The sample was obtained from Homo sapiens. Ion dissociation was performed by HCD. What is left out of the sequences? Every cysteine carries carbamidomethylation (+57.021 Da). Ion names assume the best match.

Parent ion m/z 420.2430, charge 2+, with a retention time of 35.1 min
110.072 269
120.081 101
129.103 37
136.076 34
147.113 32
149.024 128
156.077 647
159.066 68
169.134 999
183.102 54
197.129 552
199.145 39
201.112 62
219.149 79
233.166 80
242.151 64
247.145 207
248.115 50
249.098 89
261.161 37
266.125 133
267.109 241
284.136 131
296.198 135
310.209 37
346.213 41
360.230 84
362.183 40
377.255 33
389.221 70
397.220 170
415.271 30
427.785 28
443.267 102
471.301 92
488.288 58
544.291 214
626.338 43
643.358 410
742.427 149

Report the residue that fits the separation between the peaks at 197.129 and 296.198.
Gap 99.069: valine (V), residue mass 99.068.

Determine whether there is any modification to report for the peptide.
No.

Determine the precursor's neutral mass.
The expression (m/z − 1.00728) × 2 evaluates to 838.471 Da.

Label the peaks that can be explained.
156.077 (y1) | 284.136 (y2) | 397.220 (y3) | 544.291 (y4) | 643.358 (y5) | 742.427 (y6) | 197.129 (b2) | 296.198 (b3) | 443.267 (b4) | 266.125 (y2-H2O) | 267.109 (y2-NH3) | 626.338 (y5-NH3) | 169.134 (a2) | 415.271 (a4) | 199.145 (internal VV) | 219.149 (internal VF-CO) | 233.166 (internal FL-CO) | 242.151 (internal LQ) | 247.145 (internal VF) | 261.161 (internal FL) | 346.213 (internal VVF) | 360.230 (internal VFL) | 389.221 (internal FLQ) | 488.288 (internal VFLQ) | 110.072 (imm(H)) | 120.081 (imm(F))

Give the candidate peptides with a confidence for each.
PVVFLQH
Conf.: very strong

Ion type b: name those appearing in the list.
b2, b3 and b4.

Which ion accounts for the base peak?
The ion at m/z 169.134 is a2, corresponding to the first 2 residues (PV), charge 1+, minus CO.

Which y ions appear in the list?
y1, y2, y3, y4, y5 and y6.